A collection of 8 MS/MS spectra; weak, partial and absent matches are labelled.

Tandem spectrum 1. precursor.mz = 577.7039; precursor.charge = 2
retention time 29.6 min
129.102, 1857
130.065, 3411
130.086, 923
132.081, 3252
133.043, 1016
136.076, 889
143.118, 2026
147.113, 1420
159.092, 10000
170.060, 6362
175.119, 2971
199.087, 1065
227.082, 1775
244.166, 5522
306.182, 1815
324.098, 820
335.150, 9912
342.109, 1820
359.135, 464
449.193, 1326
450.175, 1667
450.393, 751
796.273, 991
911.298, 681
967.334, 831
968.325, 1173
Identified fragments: 175.12: y1, 335.15: y2, 450.18: y3, 796.27: y6, 911.30: y7, 968.33: y8, 359.14: b3, 133.04: C(cam) immonium, 159.09: W immonium
Matches:
- WGDAC[Carbamidomethyl]DN[Deamidated]C[Carbamidomethyl]R 99%
Share of listed intensity explained: 45%
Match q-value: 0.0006

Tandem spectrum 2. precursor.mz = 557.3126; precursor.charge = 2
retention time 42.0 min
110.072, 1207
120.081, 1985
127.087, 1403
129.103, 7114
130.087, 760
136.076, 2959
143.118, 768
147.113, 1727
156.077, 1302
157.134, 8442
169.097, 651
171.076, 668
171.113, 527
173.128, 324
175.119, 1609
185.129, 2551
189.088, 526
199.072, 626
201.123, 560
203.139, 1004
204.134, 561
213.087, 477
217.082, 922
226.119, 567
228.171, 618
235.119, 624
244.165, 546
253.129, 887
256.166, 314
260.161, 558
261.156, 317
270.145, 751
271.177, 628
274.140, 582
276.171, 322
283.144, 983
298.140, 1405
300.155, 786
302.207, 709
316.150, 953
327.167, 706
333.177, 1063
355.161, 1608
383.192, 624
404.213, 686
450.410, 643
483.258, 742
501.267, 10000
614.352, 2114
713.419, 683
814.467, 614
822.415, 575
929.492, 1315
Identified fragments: 147.11: y1, 333.18: y3, 404.21: y4, 501.27: y5, 614.35: y6, 713.42: y7, 814.47: y8, 929.49: y9, 185.13: b2, 300.16: b3, 129.10: y1-H2O, 130.09: y1-NH3, 316.15: y3-NH3, 483.26: y5-H2O, 383.19: b4-H2O, 157.13: a2, 169.10: int. PA, 173.13: int. TV-CO, 189.09: int. DT-CO, 199.07: int. DT-H2O, 201.12: int. TV, 217.08: int. DT, 226.12: int. PAG, 355.16: int. PAGE
Matches:
- ALDTVIPAGEK 99%
Share of listed intensity explained: 64%
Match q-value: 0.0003

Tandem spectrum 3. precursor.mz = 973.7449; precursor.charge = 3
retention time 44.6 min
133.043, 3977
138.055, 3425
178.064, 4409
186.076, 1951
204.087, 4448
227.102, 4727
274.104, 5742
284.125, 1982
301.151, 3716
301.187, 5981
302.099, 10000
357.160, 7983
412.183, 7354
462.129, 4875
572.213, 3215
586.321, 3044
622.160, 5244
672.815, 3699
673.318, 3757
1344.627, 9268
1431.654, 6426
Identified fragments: 301.19: y3, 586.32: y6, 1344.63: y13, 672.82: y13²⁺, 1431.65: y14, 302.10: b2, 462.13: b3, 622.16: b4, 274.10: a2, 227.10: int. PE, 284.13: int. PEG, 357.16: int. C[Carbamidomethyl]PV, 412.18: int. PEGQ, 133.04: C(cam) immonium, 673.32: y13²⁺ isotope
Matches:
- [Carbamidomethyl]-DEC[Carbamidomethyl]C[Carbamidomethyl]PVC[Carbamidomethyl]PEGQVSPTDDQTTGVEGPK 35%

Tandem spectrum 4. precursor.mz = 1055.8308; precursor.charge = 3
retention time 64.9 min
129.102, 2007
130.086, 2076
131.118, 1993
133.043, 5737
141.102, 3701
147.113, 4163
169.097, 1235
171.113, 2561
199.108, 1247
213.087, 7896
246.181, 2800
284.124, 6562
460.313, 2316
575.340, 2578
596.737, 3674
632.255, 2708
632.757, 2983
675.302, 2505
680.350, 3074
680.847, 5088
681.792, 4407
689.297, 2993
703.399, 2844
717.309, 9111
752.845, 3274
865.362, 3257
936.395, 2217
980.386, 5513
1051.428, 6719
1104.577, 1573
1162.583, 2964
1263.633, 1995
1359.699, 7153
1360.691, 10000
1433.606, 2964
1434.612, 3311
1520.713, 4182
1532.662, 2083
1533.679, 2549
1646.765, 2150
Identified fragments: 147.11: y1, 246.18: y2, 460.31: y4, 575.34: y5, 703.40: y6, 1162.58: y10, 1263.63: y11, 1360.69: y12, 680.85: y12²⁺, 1520.71: y13, 169.10: b2, 284.12: b3, 865.36: b9, 936.40: b10, 1051.43: b11, 632.26: b13²⁺, 1433.61: b15, 717.31: b15²⁺, 129.10: y1-H2O, 130.09: y1-NH3, 141.10: a2, 171.11: int. LG, 199.11: int. PT, 213.09: int. PD, 133.04: C(cam) immonium, 632.76: b13²⁺ isotope, 1434.61: b15 isotope
Matches:
- APDAGGC[Carbamidomethyl]VHADPDLGVLC[Carbamidomethyl]PTGC[Carbamidomethyl]Q[Deamidated]LQDTLVK 80%

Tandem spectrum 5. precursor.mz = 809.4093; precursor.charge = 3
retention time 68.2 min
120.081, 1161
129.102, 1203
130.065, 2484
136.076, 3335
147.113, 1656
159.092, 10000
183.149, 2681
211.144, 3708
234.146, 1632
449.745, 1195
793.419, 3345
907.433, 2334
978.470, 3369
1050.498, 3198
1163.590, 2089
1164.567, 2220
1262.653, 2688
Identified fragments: 147.11: y1, 234.15: y2, 907.43: y9, 978.47: y10, 1164.57: y11, 211.14: b2, 793.42: b8, 1050.50: b10, 1163.59: b11, 1262.65: b12, 129.10: y1-H2O, 183.15: a2, 159.09: W immonium
Matches:
- [Delta:H(2)C(2)]-LAVTTHGSPC[Carbamidomethyl]LVWASSDAEALSK 35%

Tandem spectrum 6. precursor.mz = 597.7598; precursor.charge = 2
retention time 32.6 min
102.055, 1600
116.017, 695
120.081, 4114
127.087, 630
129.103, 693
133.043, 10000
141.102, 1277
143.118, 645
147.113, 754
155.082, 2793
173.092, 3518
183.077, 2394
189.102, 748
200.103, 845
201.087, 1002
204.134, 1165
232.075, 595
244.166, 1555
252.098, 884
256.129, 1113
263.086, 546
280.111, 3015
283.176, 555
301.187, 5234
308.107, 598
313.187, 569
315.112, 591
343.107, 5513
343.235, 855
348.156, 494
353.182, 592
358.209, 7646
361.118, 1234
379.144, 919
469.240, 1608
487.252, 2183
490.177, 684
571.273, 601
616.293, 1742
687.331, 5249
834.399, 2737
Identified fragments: 147.11: y1, 244.17: y2, 301.19: y3, 487.25: y4, 616.29: y5, 687.33: y6, 834.40: y7, 201.09: b2, 361.12: b3, 129.10: y1-H2O, 283.18: y3-H2O, 469.24: y4-H2O, 183.08: b2-H2O, 343.11: b3-H2O, 490.18: b4-H2O, 102.06: a1, 173.09: a2, 127.09: int. GP-CO, 155.08: int. GP, 232.08: int. AC[Carbamidomethyl], 280.11: int. C[Carbamidomethyl]F-CO, 308.11: int. C[Carbamidomethyl]F, 348.16: int. FAE, 379.14: int. AC[Carbamidomethyl]F, 120.08: F immonium, 133.04: C(cam) immonium
Matches:
- EAC[Carbamidomethyl]FAEE[Carbamidomethyl]GPK 70%

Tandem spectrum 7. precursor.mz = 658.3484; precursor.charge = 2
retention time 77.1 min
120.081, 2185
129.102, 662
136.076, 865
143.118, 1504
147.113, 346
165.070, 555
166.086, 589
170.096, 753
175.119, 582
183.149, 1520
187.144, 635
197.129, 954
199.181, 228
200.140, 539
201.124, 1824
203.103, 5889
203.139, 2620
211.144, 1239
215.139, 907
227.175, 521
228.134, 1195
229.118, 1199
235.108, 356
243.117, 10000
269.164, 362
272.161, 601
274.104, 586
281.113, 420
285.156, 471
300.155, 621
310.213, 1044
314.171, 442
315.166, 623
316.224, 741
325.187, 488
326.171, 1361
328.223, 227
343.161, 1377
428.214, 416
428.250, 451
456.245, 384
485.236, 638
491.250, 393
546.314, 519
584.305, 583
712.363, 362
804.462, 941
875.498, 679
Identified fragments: 166.09: y1, 281.11: y2, 491.25: y4, 300.16: b2, 428.21: b3, 485.24: b4, 584.31: b5, 712.36: b6, 143.12: a1, 272.16: a2, 120.08: F immonium
Matches:
- [Carbamidomethyl]-LEQGVQLPLDF 70%

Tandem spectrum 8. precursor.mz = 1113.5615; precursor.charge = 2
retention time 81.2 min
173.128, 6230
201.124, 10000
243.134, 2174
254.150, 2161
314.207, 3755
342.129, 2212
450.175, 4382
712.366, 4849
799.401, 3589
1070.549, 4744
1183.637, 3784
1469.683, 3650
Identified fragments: 712.37: y6, 799.40: y7, 1070.55: y10, 1183.64: y11, 201.12: b2, 314.21: b3, 173.13: a2, 243.13: int. LE, 342.13: int. PED
Matches:
- SLLEPEDC[Carbamidomethyl]VISALSPYFGTK 90%
Share of listed intensity explained: 80%
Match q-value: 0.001

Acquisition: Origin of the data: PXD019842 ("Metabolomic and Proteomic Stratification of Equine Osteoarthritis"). The sample was taken from Equus caballus. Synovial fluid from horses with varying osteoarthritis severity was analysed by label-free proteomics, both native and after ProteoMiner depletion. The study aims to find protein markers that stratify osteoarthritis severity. Cleavage enzyme: trypsin. Acquired on Q Exactive.